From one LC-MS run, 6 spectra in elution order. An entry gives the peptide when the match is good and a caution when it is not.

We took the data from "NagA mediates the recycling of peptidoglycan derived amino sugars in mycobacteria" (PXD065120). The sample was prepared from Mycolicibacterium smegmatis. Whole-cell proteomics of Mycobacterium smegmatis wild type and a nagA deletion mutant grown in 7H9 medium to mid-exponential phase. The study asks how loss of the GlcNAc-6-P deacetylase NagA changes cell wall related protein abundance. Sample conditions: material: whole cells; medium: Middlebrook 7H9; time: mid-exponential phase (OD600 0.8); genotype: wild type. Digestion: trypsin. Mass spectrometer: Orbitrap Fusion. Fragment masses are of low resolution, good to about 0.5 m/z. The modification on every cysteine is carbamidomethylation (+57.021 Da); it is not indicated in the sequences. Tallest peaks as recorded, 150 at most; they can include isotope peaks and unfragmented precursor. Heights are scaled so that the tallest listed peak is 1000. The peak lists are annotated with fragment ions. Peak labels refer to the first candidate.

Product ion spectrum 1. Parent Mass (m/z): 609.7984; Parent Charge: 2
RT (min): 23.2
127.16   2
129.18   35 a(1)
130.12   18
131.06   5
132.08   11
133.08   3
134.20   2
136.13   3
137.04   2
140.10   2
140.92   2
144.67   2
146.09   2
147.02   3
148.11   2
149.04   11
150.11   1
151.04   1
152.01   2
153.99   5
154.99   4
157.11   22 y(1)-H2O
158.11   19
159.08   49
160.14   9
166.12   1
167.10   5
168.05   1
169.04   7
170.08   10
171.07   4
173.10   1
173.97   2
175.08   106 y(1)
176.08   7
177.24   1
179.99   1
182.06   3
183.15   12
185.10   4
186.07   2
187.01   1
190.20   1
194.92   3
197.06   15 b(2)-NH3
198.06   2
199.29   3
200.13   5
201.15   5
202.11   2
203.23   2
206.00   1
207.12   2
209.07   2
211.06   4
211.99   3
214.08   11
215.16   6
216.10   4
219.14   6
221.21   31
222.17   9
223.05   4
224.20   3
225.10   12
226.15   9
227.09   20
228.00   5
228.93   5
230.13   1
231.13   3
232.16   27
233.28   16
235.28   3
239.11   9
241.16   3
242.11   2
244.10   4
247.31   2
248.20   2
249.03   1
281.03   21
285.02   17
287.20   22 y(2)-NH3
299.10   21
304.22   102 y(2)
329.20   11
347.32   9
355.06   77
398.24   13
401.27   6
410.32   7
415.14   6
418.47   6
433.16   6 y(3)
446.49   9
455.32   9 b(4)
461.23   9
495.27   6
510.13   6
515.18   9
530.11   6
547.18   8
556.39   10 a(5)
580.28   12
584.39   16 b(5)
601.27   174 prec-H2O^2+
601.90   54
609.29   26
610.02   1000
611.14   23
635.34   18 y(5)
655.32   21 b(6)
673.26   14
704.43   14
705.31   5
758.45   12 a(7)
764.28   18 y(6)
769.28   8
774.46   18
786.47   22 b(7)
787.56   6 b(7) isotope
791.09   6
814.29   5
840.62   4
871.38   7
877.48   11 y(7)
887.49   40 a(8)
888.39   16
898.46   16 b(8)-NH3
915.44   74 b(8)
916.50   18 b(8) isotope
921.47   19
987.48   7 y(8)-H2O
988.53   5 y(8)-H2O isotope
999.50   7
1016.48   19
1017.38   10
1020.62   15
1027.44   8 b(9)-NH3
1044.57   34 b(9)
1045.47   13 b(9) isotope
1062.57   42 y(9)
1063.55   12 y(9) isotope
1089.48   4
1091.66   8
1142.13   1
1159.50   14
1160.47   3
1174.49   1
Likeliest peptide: RGQIQ(deam)AMEER
Estimated confidence: 0.99
PTMs: deamidation on Q5
Monoisotopic mass: 1217.5823 Da
Taxon: Mycolicibacterium smegmatis
Precursor neutral mass: 1217.582 Da

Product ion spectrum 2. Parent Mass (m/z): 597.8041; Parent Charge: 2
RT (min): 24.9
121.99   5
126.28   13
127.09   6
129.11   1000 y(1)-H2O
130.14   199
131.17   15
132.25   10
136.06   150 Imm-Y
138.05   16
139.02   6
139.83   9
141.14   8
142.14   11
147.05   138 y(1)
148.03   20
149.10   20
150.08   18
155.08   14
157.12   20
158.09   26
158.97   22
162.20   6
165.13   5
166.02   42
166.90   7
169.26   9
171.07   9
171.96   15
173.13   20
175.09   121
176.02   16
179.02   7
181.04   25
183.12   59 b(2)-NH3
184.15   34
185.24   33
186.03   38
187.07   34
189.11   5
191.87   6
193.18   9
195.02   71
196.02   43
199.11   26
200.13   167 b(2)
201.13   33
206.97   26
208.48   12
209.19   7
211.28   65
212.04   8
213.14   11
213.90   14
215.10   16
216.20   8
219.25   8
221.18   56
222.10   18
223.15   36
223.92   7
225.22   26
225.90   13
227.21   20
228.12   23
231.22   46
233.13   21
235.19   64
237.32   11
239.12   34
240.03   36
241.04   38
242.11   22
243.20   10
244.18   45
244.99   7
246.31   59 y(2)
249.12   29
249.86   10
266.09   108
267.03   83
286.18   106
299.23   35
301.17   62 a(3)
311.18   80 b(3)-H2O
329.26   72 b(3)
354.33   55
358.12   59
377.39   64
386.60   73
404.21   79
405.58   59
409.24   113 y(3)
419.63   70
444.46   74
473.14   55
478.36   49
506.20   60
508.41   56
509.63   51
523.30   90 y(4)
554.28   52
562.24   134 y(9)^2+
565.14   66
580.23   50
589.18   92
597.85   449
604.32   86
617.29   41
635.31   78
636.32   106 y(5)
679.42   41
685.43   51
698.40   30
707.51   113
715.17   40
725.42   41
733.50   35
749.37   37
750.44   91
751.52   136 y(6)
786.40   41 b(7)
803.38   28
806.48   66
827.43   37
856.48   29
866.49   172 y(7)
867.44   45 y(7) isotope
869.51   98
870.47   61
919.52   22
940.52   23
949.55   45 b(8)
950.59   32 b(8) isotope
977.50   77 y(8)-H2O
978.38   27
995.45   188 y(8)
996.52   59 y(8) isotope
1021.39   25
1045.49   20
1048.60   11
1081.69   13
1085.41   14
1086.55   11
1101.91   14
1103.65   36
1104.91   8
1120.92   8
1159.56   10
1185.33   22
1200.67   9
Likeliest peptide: AKEN(deam)DLNYVK
Estimated confidence: 0.99
PTMs: deamidation on N4
Monoisotopic mass: 1193.5928 Da
Taxon: Mycolicibacterium smegmatis
Precursor neutral mass: 1193.594 Da

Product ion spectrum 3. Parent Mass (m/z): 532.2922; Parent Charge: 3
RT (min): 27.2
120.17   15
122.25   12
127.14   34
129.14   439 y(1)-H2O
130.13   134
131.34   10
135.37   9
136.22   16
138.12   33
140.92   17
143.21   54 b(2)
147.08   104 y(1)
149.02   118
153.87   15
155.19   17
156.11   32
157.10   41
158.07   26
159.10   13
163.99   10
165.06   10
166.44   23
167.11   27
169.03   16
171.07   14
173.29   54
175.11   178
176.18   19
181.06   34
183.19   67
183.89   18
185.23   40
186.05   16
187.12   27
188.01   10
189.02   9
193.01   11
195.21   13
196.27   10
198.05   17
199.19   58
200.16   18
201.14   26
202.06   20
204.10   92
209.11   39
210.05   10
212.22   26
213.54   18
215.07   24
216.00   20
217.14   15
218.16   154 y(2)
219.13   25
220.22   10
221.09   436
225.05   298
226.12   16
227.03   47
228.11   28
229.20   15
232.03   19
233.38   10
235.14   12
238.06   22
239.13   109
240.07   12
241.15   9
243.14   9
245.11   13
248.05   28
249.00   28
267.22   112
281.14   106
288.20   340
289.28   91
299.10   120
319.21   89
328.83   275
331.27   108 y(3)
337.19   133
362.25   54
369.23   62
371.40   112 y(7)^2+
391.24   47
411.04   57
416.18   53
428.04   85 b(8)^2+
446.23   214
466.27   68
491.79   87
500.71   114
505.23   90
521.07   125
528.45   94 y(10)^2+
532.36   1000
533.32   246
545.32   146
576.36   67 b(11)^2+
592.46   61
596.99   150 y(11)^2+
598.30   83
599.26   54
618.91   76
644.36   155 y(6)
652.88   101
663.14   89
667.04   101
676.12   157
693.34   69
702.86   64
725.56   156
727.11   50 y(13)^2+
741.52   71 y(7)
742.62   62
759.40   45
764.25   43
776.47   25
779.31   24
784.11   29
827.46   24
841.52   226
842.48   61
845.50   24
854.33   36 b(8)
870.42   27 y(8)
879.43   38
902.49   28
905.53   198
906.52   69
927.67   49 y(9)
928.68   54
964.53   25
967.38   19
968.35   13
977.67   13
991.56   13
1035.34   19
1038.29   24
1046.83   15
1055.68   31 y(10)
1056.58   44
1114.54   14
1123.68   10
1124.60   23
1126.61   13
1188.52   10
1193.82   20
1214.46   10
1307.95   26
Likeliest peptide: AAMEHKGQ(deam)PTVILAK
Estimated confidence: 0.98
PTMs: deamidation on Q8
Monoisotopic mass: 1593.8549 Da
Taxon: Mycolicibacterium smegmatis
Precursor neutral mass: 1593.855 Da

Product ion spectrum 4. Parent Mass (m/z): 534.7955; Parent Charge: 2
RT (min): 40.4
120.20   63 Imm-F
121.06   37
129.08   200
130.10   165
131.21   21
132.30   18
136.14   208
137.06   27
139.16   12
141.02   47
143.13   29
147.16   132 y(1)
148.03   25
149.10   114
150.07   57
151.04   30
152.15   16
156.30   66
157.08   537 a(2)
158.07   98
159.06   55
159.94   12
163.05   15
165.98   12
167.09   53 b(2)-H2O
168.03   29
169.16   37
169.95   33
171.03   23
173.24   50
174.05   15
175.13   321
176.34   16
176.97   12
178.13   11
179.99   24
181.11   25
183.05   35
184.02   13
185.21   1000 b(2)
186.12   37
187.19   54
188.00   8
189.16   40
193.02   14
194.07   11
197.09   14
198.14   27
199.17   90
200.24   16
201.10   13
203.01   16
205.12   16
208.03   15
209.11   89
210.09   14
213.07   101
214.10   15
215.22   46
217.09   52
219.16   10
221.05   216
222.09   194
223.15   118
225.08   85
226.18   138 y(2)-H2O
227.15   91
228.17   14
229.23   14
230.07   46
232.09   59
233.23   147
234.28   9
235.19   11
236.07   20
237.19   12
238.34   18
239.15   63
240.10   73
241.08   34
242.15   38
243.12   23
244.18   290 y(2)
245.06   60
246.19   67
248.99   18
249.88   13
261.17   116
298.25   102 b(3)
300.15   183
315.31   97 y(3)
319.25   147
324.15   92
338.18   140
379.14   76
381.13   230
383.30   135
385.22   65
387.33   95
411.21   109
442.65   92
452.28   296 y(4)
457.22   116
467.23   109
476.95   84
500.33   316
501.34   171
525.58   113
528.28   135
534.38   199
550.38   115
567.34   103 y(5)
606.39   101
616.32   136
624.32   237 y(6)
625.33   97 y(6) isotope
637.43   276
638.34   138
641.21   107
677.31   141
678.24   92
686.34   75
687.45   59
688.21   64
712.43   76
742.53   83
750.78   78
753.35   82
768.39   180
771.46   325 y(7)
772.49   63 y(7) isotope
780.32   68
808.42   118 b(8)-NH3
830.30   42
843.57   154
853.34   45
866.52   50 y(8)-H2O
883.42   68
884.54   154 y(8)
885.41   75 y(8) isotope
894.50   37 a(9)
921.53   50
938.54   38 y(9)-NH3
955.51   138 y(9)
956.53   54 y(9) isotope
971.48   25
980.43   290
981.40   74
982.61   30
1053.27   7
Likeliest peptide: IALFGN(deam)HAPK
Estimated confidence: 0.98
PTMs: deamidation on N6
Monoisotopic mass: 1067.5764 Da
Taxon: Mycolicibacterium smegmatis
Precursor neutral mass: 1067.576 Da

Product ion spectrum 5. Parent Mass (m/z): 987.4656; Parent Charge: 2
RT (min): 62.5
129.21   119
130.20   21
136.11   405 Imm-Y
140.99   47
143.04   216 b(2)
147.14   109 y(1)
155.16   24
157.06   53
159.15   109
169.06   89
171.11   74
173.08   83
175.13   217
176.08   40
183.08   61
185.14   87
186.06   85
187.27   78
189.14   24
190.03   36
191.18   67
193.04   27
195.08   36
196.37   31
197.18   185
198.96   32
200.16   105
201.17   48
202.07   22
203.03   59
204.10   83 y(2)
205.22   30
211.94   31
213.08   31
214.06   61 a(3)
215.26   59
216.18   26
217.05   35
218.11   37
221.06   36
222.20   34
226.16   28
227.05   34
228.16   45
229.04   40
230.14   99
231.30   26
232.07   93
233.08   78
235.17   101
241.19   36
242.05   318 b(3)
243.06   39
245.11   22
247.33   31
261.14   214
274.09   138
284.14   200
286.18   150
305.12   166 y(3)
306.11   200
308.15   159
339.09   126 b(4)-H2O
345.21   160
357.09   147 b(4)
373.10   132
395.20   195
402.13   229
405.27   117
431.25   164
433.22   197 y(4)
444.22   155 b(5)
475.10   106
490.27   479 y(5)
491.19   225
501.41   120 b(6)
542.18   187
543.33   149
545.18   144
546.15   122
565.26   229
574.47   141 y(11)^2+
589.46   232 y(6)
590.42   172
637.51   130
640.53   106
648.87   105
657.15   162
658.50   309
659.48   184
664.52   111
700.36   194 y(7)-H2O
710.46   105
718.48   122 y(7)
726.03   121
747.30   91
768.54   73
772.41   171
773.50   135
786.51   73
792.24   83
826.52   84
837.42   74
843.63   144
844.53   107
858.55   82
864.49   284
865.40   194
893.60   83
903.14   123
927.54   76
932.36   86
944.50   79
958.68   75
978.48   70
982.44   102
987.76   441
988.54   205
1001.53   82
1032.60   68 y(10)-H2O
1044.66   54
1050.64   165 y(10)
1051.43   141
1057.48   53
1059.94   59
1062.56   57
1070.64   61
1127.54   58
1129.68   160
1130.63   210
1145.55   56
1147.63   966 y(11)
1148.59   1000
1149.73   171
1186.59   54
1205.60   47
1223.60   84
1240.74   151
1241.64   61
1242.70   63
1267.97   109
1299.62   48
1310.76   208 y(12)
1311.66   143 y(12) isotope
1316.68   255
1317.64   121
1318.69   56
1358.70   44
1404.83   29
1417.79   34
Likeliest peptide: AAVDSGYYPGQFQ(deam)VGQTGK
Estimated confidence: 0.80
Could also be: AAVDSGYYPGQ(deam)FQVGQTGK, probability 0.15
Taxon: Mycolicibacterium smegmatis
Precursor neutral mass: 1972.917 Da

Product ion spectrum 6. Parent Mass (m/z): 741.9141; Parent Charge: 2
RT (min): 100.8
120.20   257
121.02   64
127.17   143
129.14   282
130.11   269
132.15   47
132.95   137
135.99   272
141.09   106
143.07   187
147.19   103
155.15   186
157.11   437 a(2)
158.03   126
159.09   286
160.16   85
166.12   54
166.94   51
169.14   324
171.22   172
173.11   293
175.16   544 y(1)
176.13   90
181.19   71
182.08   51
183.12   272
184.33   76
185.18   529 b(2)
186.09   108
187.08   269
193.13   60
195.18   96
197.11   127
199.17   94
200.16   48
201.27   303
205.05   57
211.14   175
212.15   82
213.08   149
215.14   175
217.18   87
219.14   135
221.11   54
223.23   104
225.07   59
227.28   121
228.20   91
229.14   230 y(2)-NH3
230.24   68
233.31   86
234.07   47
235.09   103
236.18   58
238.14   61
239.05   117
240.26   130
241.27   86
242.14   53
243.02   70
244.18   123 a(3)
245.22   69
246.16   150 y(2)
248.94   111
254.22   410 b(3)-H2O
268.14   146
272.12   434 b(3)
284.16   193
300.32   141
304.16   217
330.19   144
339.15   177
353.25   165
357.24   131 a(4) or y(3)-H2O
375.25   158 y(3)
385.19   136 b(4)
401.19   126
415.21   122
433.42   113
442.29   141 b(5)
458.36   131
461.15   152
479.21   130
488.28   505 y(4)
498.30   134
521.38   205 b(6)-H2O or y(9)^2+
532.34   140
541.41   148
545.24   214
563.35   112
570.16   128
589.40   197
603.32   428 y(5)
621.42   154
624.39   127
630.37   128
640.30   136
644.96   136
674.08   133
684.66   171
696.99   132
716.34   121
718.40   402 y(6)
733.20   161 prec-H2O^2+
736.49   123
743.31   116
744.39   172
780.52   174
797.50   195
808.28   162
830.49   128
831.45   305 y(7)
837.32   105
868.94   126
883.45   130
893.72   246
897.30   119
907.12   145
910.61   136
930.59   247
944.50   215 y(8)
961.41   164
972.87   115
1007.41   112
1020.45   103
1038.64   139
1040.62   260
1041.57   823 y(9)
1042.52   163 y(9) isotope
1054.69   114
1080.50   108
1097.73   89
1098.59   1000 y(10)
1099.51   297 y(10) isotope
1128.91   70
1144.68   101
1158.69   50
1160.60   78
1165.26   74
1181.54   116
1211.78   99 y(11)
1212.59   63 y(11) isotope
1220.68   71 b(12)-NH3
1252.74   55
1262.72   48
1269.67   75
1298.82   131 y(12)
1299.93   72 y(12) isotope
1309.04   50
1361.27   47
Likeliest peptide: LASLGPLLN(deam)DLEAR
Estimated confidence: 0.99
PTMs: deamidation on N9
Monoisotopic mass: 1481.8090 Da
Taxon: Mycolicibacterium smegmatis
Precursor neutral mass: 1481.814 Da